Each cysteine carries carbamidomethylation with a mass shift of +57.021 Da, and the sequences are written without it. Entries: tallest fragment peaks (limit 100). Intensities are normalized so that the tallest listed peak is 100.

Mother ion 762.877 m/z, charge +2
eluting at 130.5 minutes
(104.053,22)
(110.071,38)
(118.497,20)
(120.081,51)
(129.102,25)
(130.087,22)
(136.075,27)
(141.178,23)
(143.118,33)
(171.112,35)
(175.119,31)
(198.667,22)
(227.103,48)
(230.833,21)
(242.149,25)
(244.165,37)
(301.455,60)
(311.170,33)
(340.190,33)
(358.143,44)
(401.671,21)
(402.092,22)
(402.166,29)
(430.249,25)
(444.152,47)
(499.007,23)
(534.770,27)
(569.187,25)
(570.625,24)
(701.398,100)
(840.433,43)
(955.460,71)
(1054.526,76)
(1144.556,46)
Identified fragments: imm(M) = 104.05; imm(F) = 120.08; imm(Y) = 136.08; y(1) = 175.12; b(3) = 358.14; y(6) = 840.43; y(7) = 955.46; y(8) = 1054.53
Best hit: MPELVDFQQYVR, 90%
Modifications: none
Chemical formula: C69H105N17O20S
Intensity explained: 30%
Cleavages seen: 5 of 11
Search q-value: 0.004
Protein: Long-chain-fatty-acid--CoA ligase (ACSL1, A0A0B8S0C6)
Protein positions: 13-24
Measured neutral mass: 1523.739 Da
Order not fixed by the main ion series: M1-E3, F7-V11

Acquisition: Sample source (organism): Sus scrofa domesticus. The digest was prepared with trypsin. Run on Q Exactive HF, fragmented with HCD.